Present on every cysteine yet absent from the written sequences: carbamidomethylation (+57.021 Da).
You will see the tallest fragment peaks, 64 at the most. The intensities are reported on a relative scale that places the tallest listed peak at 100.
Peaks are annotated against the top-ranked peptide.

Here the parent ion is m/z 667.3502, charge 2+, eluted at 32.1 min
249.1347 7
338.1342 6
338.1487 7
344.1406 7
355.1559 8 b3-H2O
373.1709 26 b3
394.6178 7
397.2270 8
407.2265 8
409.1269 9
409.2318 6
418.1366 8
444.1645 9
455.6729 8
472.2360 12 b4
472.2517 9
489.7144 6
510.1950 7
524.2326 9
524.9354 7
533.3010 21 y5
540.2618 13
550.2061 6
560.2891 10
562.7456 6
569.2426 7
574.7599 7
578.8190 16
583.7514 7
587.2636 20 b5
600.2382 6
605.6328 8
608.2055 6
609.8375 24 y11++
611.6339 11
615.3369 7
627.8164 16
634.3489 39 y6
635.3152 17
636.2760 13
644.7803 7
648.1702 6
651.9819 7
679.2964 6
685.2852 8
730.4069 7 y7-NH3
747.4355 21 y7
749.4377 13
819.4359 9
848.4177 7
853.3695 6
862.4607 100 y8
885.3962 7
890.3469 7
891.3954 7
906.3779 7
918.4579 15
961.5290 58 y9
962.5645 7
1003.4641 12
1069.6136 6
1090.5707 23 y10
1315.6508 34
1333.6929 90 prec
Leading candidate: DKEVDITIGSTR (prob. 99%)
Modified residues: none | Matched intensity: 50% | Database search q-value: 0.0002 | Neutral mass: 1332.686 Da | Residues whose order the peaks leave open: I8-R12

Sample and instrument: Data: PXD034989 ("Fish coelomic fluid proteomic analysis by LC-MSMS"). Digestion enzyme: trypsin. Instrument: timsTOF Pro.